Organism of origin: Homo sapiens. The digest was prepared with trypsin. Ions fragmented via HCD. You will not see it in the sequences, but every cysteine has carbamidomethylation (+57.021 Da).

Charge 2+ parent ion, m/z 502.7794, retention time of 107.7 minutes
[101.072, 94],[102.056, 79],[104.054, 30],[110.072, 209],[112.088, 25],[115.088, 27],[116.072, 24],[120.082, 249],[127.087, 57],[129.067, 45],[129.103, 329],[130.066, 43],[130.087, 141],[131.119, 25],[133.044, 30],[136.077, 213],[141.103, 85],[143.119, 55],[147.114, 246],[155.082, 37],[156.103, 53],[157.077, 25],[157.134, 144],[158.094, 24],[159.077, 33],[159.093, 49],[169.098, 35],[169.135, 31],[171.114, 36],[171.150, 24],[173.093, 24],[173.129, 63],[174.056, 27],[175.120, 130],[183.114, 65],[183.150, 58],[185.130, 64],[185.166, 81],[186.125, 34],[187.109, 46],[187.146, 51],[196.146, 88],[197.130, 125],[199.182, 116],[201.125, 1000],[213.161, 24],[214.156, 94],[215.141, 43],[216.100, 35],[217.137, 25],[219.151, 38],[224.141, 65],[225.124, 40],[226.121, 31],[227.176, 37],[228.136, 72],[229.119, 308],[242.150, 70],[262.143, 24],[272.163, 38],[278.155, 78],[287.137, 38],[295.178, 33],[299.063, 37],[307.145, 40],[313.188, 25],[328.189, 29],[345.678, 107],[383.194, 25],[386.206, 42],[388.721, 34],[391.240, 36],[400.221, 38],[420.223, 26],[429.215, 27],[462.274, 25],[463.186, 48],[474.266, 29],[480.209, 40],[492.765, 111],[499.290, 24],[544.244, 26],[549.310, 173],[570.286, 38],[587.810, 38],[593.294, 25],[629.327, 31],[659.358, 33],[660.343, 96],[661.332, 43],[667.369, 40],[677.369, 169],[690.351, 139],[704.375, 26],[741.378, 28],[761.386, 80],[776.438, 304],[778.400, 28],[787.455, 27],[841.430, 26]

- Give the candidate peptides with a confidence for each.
  DIVQSAIMK (high)

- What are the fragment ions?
  101.072 [immonium Q] | 104.054 [immonium M] | 129.103 [y1-18] | 130.087 [y1-17] | 147.114 [y1] | 201.125 [a2] | 229.119 [b2] | 272.163 [int SAI] | 278.155 [y2] | 287.137 [int QSA] | 328.189 [b3] | 386.206 [int VQSA] | 388.721 [y7^2] | 391.240 [y3] | 400.221 [int QSAI] | 462.274 [y4] | 549.310 [y5] | 659.358 [y6-18] | 660.343 [y6-17] | 677.369 [y6] | 776.438 [y7]

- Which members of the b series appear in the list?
  b2 and b3.